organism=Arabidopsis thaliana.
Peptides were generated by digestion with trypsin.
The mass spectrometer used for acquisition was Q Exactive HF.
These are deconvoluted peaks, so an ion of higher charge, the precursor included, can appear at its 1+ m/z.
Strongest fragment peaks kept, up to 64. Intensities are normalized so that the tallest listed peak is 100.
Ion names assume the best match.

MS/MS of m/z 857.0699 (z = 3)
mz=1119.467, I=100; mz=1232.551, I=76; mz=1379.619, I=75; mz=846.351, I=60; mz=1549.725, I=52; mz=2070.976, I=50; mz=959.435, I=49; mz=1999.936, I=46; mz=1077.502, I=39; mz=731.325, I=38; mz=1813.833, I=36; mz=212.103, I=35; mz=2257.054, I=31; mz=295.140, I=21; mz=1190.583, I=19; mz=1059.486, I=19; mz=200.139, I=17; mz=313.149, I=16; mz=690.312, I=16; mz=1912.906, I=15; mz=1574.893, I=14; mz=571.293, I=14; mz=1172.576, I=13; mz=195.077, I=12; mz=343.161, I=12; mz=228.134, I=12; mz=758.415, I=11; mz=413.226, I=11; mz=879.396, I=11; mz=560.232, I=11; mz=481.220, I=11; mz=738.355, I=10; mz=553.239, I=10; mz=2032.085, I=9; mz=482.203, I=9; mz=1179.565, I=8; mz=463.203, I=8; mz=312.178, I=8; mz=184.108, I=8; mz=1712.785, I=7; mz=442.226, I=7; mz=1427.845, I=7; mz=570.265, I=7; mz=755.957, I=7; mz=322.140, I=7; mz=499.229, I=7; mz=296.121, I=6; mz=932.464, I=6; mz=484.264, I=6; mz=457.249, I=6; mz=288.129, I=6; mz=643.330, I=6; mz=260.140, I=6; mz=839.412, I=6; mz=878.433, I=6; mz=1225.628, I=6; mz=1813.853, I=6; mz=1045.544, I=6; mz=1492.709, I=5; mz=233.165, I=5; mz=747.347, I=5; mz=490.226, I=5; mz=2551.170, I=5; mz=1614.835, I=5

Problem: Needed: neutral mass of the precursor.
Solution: The expression (m/z − 1.00728) × 3 evaluates to 2568.188 Da.

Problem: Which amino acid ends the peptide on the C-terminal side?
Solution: Arginine, symbol R.

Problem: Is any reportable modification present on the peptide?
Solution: Yes, it carries carbamidomethylation on C14 and carbamidomethylation on C17.

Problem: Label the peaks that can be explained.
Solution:
312.178,y2 +HR
413.226,y3 +T
484.264,y4 +A
571.293,y5 +S
731.325,y6 +C(cam)
846.351,y7 +D
959.435,y8 +I
1119.467,y9 +C(cam)
560.232,y9^2+
1232.551,y10 +L
1379.619,y11 +F
690.312,y11^2+
1492.709,y12 +I
1549.725,y13 +G
1712.785,y14 +Y
1813.833,y15 +T
1912.906,y16 +V
1999.936,y17 +S
2070.976,y18 +A
2257.054,y19 +W
1179.565,y20^2+ +T
212.103,b2 +NP
313.149,b3 +T
499.229,b4 +W
570.265,b5 +A
1077.502,b10
1190.583,b11 +I
195.077,b2-NH3
295.140,b3-H2O
296.121,b3-NH3
481.220,b4-H2O
482.203,b4-NH3
553.239,b5-NH3
738.355,b7-H2O
839.412,b8-H2O
1059.486,b10-H2O
1172.576,b11-H2O
184.108,a2
322.140,internal TYG

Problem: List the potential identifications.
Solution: {"NPTWASVTYGIFLC(cam)IDC(cam)SATHR": "99%"}

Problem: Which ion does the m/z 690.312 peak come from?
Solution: For m/z 690.312, the assignment is y11^2+: the last 11 residues (FLCIDCSATHR), charge 2+.

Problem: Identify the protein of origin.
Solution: Probable ADP-ribosylation factor GTPase-activating protein AGD8 (AGD8, Q8H100), residues 35 to 56; it is shared, with other genes numbering 1.